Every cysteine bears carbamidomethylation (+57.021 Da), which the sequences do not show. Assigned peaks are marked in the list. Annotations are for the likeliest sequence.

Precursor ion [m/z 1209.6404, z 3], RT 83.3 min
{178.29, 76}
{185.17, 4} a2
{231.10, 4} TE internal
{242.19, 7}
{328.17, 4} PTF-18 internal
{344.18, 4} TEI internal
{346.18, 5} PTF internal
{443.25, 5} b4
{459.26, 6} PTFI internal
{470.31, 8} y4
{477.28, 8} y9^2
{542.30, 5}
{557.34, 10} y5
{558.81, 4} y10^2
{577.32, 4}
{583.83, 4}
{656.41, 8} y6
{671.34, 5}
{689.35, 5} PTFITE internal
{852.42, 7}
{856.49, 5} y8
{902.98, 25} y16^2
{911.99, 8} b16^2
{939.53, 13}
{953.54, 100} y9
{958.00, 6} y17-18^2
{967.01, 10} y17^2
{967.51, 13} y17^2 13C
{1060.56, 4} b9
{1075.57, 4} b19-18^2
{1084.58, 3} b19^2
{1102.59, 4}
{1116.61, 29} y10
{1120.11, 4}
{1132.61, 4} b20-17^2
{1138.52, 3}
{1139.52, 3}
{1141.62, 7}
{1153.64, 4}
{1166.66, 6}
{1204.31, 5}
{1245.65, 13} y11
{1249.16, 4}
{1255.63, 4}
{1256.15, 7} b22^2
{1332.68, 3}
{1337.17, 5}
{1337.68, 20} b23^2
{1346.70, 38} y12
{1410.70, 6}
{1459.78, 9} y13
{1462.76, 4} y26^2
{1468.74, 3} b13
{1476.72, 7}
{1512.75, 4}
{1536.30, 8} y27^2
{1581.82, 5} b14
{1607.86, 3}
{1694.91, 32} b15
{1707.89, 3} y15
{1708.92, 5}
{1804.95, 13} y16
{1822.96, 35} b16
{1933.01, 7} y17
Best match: IVTEIFEEVAEAHLIQPTFITEYPAEVSPLAR(+14.02)
Match confidence: 0.85
Close rivals: none of these (0.15)
Molecular formula: C168H260N38O51
Intensity explained: 71%
Backbone bonds with an ion: 18 of 31
From protein: Lysine--tRNA ligase (lysS, Q8XD57)
Organism: Escherichia coli

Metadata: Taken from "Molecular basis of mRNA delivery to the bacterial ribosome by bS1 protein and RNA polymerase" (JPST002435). The biological material was derived from Escherichia coli. Recorded for this sample: fraction: peptide SEC fraction 5. The sample was digested using trypsin. Mass spectrometer: Orbitrap Fusion Lumos. Fragmentation method: HCD.